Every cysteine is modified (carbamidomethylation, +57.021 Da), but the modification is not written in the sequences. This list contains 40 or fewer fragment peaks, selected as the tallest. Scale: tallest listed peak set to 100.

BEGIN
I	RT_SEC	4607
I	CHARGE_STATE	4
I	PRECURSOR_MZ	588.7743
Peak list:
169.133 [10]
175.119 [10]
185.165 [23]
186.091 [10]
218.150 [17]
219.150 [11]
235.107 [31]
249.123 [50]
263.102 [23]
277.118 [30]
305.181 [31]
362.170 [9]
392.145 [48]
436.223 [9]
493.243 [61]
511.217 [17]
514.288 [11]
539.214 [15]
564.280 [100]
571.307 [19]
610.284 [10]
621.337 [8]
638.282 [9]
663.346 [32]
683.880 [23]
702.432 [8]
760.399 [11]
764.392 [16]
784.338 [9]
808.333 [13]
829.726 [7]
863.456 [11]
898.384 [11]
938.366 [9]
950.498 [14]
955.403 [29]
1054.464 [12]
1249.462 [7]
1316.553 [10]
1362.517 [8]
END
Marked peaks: y2+ +AK = 218.150, y3+ +S = 305.181, y4+ +M = 436.223, y5+ +G = 493.243, y6+ +A = 564.280, y7+ +V = 663.346, y8+ +P = 760.399, b2+ +FE = 277.118, b3+ +D = 392.145, b4+ +F = 539.214, b5+ +V = 638.282, a2+ = 249.123, a4+ = 511.217, a5+ = 610.284, internal DF-CO = 235.107, internal DF = 263.102, internal DFV = 362.170
Leading candidate: FEDFVFNDNHGVNGPVAGMSAK - near certain, 99%
Mass error: +1.7 ppm
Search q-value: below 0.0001
From protein: Aldehyde-alcohol dehydrogenase (adhE, A0AAX1K2M4)
Species: Streptococcus mutans
Precursor neutral mass: 2351.068 Da
Residues whose order the peaks leave open: F1-E2, F6-G14, A21-K22

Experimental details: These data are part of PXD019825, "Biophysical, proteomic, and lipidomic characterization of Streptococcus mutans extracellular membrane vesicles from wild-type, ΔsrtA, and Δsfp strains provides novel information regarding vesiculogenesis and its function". The sample derives from Streptococcus mutans serotype C. Experimental condition: material: cytoplasmic membrane; medium: Terleckyj defined medium; genotype: srtA deletion. Digested with trypsin. The mass spectrometer used for acquisition was Q Exactive HF.